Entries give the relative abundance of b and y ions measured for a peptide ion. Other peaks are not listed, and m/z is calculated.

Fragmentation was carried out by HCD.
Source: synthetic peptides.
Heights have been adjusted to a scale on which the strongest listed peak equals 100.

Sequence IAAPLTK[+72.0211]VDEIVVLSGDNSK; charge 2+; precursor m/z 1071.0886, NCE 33
1275.643	100.0 [y(12)]
607.268	95.3 [y(6)]
720.352	90.7 [y(7)]
1374.711	88.1 [y(13)]
819.421	77.5 [y(8)]
918.489	61.8 [y(9)]
520.236	48.9 [y(5)]
1675.875	46.3 [y(15)]
185.128	43.1 [b(2)]
1574.827	35.3 [y(14)]
943.509	30.2 [y(17)++]
348.188	28.6 [y(3)]
1031.573	26.9 [y(10)]
1160.616	25.9 [y(11)]
147.113	19.6 [y(1)]
256.166	14.9 [b(3)]
353.218	13.8 [b(4)]
234.145	13.1 [y(2)]
466.302	9.9 [b(5)]
767.466	9.5 [b(7)]
1788.959	9.5 [y(16)]
567.350	7.8 [b(6)]
463.215	7.1 [y(4)]
866.535	7.0 [b(8)]
1110.604	6.6 [b(10)]
1886.012	6.5 [y(17)]
979.028	5.8 [y(18)++]

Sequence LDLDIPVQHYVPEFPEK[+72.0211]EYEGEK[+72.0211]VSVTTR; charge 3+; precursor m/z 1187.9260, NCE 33
1048.563	100.0 [y(9)]
1177.606	82.8 [y(10)]
1340.669	62.2 [y(11)]
563.315	58.0 [y(5)]
1293.684	57.4 [b(11)]
457.229	53.9 [b(4)]
1469.712	46.5 [y(12)]
1194.615	38.1 [b(10)]
175.119	37.6 [y(1)]
377.214	35.7 [y(3)]
229.118	35.6 [b(2)]
862.499	29.4 [y(7)]
662.383	25.3 [y(6)]
991.542	22.6 [y(8)]
948.465	22.2 [y(15)++]
570.313	18.8 [b(5)]
1895.923	17.9 [y(15)]
1031.552	17.6 [b(9)]
342.202	15.7 [b(3)]
1135.047	15.2 [y(18)++]
1666.848	12.7 [b(14)]

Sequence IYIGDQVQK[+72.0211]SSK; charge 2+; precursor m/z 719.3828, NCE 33
277.155	100.0 [b(2)]
1048.527	57.2 [y(9)]
147.113	54.3 [y(1)]
649.352	29.1 [y(5)]
321.177	23.2 [y(3)]
1161.611	23.0 [y(10)]
521.293	22.4 [y(4)]
1117.589	21.6 [b(9)]
748.420	20.1 [y(6)]
234.145	16.6 [y(2)]
991.505	12.3 [y(8)]
876.479	12.0 [y(7)]

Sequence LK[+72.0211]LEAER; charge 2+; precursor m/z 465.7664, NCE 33
617.325	100.0 [y(5)]
817.441	54.0 [y(6)]
504.241	26.3 [y(4)]
314.207	17.5 [b(2)]
175.119	17.2 [y(1)]
375.199	15.4 [y(3)]
409.224	4.6 [y(6)++]
304.162	1.8 [y(2)]
427.292	1.6 [b(3)]
556.334	0.4 [b(4)]